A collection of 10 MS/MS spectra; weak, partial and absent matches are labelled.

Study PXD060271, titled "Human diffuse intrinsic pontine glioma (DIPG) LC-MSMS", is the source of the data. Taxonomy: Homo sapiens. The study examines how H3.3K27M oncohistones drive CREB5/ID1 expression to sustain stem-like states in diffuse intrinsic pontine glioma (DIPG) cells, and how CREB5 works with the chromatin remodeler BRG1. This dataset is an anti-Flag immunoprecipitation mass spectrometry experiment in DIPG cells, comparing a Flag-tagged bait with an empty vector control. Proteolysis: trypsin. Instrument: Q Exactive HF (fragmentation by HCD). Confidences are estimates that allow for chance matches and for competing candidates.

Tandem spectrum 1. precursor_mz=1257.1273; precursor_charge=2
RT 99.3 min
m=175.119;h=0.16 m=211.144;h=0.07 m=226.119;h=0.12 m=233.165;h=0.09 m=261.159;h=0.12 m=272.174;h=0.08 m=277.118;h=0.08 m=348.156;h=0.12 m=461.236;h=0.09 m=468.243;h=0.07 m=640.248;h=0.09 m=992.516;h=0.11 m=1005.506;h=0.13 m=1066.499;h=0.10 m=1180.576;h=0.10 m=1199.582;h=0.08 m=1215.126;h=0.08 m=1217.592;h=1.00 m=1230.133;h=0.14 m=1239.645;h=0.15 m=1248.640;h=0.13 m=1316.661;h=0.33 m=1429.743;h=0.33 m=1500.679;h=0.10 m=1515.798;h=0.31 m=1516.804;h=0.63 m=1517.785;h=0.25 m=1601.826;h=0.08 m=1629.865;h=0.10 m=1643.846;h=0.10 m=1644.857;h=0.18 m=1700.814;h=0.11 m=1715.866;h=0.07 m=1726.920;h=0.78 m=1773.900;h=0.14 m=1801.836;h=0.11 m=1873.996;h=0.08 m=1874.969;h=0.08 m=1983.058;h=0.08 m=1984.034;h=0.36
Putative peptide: WSGAQPLEQ[Deamidated]PSGSVLWMAAEVIR (35%) or other (65%)
Peak labels:
- 1984.034: y18
- 1515.798: y14
- 1644.857: y15
- 175.119: y1
- 1773.900: y16
- 992.516: y18^2

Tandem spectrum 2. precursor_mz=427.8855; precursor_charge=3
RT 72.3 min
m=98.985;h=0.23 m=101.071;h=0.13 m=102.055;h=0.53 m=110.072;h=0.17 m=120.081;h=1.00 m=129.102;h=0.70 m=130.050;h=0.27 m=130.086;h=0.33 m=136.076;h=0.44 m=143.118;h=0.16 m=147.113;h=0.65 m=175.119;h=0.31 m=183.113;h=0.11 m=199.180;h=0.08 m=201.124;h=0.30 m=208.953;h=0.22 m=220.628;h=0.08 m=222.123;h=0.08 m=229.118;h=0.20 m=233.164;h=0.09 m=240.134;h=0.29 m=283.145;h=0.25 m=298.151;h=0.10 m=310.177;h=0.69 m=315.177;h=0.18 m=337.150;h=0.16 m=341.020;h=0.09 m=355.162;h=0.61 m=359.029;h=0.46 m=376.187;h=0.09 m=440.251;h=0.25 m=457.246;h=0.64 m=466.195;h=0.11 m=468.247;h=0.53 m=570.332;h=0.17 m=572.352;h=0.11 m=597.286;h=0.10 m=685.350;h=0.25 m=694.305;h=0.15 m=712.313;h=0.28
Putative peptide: [Glu->pyro-Glu]-EKDLEDLFYK (70%) or other (30%)
Peak labels:
- 120.081: immonium F
- 129.102: y1-H2O
- 310.177: y2
- 147.113: y1
- 457.246: y3
- 355.162: b3
- 468.247: b4
- 102.055: immonium E
- 136.076: immonium Y
- 130.086: y1-NH3
- 201.124: internal DL-CO
- 240.134: b2
- 712.313: b6
- 685.350: y5
- 440.251: a4
- 229.118: internal DL
- 570.332: y4
- 337.150: b3-H2O
- 694.305: b6-H2O
- 597.286: b5
- 376.187: internal DLF
- 222.123: b2-H2O

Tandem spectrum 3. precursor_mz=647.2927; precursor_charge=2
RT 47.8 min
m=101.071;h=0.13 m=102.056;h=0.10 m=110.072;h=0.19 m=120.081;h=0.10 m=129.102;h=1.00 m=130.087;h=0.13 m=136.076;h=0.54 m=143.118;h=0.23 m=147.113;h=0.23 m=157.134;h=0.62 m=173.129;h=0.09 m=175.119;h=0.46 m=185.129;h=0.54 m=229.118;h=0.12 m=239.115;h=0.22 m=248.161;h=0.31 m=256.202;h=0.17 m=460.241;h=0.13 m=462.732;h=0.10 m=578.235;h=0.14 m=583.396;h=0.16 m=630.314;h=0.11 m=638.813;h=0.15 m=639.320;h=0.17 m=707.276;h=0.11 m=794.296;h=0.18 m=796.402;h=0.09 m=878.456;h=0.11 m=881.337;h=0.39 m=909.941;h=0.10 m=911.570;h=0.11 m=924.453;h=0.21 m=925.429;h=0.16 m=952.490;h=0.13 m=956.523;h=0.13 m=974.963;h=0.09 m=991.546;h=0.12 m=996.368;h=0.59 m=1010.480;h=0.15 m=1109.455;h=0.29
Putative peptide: ALLDSSENC[Propionamide]DR (70%) or other (30%)
Peak labels:
- 157.134: a2
- 996.368: y8
- 185.129: b2
- 175.119: y1
- 881.337: y7
- 1109.455: y9
- 578.235: y4
- 707.276: y5
- 102.056: immonium E

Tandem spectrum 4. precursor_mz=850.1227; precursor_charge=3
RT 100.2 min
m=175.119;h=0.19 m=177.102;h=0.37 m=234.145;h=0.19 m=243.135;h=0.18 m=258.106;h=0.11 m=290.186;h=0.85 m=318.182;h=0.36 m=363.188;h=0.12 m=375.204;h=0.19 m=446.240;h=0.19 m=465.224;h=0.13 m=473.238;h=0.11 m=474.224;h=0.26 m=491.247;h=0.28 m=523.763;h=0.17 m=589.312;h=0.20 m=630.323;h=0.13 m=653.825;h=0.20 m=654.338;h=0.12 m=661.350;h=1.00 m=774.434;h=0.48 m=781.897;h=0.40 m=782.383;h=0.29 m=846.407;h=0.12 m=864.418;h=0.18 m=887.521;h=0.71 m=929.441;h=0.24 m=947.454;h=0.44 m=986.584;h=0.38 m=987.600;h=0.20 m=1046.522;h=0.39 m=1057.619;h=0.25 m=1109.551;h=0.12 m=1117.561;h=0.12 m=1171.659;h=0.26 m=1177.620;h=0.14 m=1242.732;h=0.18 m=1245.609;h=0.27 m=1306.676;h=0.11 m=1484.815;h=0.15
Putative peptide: [Carbamidomethyl]-FLGATTDTTVLEANAVLLGIQESK (60%) or other (40%)
Peak labels:
- 661.350: y6
- 290.186: a2
- 887.521: y8
- 774.434: y7
- 947.454: b9-H2O
- 1046.522: b10-H2O
- 986.584: y9
- 177.102: a1
- 318.182: b2
- 491.247: y4
- 1171.659: y11
- 474.224: y4-NH3
- 1057.619: y10
- 375.204: b3
- 234.145: y2
- 446.240: b4
- 243.135: internal LE
- 864.418: b8
- 1484.815: y14
- 1177.620: b11
- 630.323: b6-H2O
- 846.407: b8-H2O
- 363.188: y3
- 1306.676: b12
- 473.238: y4-H2O
- 258.106: internal QE

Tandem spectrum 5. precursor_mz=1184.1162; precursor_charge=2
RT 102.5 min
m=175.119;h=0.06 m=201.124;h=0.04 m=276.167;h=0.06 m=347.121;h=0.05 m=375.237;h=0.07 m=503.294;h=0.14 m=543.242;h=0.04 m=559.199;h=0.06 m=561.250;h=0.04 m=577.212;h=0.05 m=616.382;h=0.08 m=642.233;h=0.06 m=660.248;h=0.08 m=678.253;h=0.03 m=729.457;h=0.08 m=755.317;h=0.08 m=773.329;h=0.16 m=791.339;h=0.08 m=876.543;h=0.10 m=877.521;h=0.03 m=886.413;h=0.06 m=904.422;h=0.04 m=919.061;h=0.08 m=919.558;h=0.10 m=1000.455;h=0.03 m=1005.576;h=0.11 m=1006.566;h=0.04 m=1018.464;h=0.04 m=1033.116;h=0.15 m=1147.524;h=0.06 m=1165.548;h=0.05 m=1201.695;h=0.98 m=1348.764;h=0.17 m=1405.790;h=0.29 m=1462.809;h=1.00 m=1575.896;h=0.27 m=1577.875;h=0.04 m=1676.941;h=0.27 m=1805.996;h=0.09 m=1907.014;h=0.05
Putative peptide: ISGSDTETLGGFPVEFLIQVTR at M+1 (99%)
Mods: none; Formula: C106H168N26O35; Protein: Protein lin-9 homolog (LIN9, Q5TKA1); Position in protein: 327-348; Species: Homo sapiens
Peak labels:
- 1462.809: y13
- 1201.695: y10
- 1405.790: y12
- 1676.941: y15
- 1575.896: y14
- 1348.764: y11
- 773.329: b8-H2O
- 503.294: y4
- 1005.576: y8
- 876.543: y7
- 1805.996: y16
- 791.339: b8
- 616.382: y5
- 729.457: y6
- 375.237: y3
- 175.119: y1
- 276.167: y2
- 1147.524: b12-H2O
- 886.413: b9-H2O
- 1165.548: b12
- 347.121: internal SGSD
- 1907.014: y17
- 561.250: b6
- 201.124: b2
- 904.422: b9
- 543.242: b6-H2O
- 1018.464: b11
- 1000.455: b11-H2O

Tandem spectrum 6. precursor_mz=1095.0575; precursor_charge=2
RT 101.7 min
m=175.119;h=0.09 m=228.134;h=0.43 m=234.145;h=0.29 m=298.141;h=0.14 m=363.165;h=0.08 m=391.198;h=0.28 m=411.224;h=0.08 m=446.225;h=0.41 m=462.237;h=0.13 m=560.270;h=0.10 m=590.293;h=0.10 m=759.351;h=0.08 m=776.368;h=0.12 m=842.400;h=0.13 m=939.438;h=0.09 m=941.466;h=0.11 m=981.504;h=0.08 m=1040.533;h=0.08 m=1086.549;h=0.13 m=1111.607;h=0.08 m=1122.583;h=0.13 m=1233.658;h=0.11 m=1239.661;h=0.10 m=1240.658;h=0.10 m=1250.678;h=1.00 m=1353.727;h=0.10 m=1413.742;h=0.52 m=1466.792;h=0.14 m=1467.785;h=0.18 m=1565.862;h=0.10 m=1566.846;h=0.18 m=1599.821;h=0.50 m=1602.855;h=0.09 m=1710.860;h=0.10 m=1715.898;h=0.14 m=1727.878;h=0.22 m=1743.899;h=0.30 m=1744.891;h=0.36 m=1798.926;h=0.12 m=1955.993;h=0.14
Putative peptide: no peptide assigned

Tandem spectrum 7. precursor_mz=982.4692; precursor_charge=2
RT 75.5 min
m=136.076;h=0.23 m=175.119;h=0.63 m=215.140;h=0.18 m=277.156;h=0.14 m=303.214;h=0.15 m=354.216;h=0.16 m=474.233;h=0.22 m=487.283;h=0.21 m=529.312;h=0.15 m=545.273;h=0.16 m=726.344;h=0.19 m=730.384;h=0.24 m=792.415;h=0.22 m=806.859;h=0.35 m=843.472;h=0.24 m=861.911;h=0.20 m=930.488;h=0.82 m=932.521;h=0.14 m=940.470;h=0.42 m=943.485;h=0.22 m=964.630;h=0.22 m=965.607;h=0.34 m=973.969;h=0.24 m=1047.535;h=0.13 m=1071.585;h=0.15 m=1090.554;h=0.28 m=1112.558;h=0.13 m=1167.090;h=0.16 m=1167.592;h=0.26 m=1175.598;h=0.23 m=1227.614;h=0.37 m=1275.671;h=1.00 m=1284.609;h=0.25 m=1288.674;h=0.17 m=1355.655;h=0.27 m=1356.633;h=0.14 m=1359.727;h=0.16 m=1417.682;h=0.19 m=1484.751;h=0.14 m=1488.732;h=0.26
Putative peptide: MTDQEAIQDLW[Oxidation]QWRK (20%) or MTDQEAIQDLWQW[Oxidation]RK (20%) or other (60%)
The site of the modification is ambiguous.
Peak labels under the best match:
- 1488.732: y11
- 973.969: prec-NH3^2
- 1175.598: y8
- 1288.674: y9
- 1359.727: y10
- 303.214: y2
- 932.521: y6
- 1047.535: y7

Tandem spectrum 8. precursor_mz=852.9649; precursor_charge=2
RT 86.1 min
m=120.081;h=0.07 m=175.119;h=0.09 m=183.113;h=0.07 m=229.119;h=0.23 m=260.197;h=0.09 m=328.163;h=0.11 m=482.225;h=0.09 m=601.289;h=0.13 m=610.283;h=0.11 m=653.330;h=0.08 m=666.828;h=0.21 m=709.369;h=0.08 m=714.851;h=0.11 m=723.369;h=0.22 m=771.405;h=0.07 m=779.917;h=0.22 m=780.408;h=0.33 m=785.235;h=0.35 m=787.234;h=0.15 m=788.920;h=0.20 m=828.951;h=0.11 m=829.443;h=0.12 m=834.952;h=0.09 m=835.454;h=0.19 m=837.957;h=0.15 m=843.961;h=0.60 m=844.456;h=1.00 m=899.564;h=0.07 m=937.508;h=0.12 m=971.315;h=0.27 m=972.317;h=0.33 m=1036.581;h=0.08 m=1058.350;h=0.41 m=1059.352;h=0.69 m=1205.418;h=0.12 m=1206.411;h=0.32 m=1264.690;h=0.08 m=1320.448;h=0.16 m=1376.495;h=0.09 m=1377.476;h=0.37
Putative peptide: not identified

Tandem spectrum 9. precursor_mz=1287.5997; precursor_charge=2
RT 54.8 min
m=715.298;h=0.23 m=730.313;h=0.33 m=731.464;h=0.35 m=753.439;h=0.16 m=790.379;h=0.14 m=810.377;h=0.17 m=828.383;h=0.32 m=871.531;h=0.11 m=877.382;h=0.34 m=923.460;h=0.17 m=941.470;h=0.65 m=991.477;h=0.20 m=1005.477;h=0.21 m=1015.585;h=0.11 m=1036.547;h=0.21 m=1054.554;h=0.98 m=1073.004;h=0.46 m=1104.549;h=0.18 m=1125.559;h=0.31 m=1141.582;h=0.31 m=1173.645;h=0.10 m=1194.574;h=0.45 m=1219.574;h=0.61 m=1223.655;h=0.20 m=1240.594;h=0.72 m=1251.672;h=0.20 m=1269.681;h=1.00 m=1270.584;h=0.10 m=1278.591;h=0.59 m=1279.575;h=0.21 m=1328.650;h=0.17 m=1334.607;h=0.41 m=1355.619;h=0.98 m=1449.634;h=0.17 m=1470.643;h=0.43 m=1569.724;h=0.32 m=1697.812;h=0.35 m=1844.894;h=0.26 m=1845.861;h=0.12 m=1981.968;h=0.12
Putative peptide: ADKDYHFKVDN[Deamidated]DENEHQLSLR (99%)
Mods: deamidation on N11; Formula: C110H164N32O40; Mass error: +2.6 ppm; Protein: Nucleophosmin (NPM1, P06748); Position in protein: 25-45; Species: Homo sapiens
Peak labels:
- 1355.619: y11
- 1240.594: y10
- 1219.574: b10
- 1278.591: prec-H2O^2
- 1073.004: y17^2
- 1194.574: y19^2
- 1470.643: y12
- 1334.607: b11
- 1697.812: y14
- 877.382: b7
- 730.313: b6
- 1569.724: y13
- 1125.559: y9
- 1844.894: y15
- 1005.477: b8
- 991.477: y16^2
- 1104.549: b9
- 1449.634: b12
- 753.439: y6
- 1981.968: y16

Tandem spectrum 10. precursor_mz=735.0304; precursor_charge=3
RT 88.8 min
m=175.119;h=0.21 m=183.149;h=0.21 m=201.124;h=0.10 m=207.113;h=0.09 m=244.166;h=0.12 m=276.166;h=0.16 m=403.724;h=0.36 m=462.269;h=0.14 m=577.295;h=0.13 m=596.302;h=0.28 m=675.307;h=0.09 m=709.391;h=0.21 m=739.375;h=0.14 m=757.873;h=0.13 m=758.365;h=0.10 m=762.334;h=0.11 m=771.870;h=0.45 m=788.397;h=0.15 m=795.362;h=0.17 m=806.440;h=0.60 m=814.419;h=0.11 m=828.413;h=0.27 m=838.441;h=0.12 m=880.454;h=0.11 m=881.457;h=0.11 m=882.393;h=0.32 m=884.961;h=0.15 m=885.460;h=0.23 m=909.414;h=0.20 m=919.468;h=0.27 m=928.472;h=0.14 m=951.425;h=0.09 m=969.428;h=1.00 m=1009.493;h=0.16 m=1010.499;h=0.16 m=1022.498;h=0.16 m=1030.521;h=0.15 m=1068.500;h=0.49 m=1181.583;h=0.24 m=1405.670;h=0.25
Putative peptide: FSPNTSQFLLVSSW[Dioxidation]DTSVR (90%)
Mods: dioxidation on W14; Formula: C98H147N25O33; Mass error: +4.6 ppm; Protein: Mitotic checkpoint protein BUB3 (BUB3, O43684); Position in protein: 22-40; Species: Homo sapiens
Peak labels:
- 969.428: y8
- 1068.500: y9
- 882.393: y7
- 1181.583: y10
- 175.119: y1
- 909.414: b8
- 795.362: y6
- 1022.498: b9
- 462.269: y4
- 577.295: y5
- 762.334: b7
- 675.307: internal PNTSQF
- 207.113: a2
- 951.425: y8-H2O